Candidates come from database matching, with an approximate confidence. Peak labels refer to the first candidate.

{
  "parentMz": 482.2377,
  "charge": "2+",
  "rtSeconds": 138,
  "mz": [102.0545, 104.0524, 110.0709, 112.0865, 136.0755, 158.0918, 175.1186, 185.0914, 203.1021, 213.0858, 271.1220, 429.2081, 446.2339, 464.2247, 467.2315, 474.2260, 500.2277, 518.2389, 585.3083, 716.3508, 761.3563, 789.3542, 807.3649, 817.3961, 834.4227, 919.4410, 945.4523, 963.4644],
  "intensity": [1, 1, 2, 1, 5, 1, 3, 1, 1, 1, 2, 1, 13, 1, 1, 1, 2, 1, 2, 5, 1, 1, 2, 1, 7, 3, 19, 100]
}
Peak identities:
y_1 +R 175.1186
y_4 +PSS 446.2339
y_7 +TMR 834.4227
b_4 518.2389
b_7 +PSS 789.3542
y_1-NH3 158.0918
y_4-NH3 429.2081
y_5-NH3 585.3083
y_6-NH3 716.3508
y_7-NH3 817.3961
b_2-H2O 213.0858
b_4-H2O 500.2277
a_1 102.0545
a_2 203.1021
a_7 761.3563
parent 963.4644
M immonium 104.0524
R-NH3 immonium 112.0865
Best candidate: ETMRPSSR
P(correct): 0.90
Modified residues: none
Precursor mass error: +0.5 ppm
Intensity explained: 79%
Cleavages seen: 3 of 7
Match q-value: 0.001
Order taken from the database: T2-R4, P5-S7

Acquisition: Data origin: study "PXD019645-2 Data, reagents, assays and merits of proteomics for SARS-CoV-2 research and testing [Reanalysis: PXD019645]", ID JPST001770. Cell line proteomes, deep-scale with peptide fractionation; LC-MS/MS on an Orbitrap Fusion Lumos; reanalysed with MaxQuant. Enzyme: trypsin. The measurements were made on Orbitrap Fusion Lumos.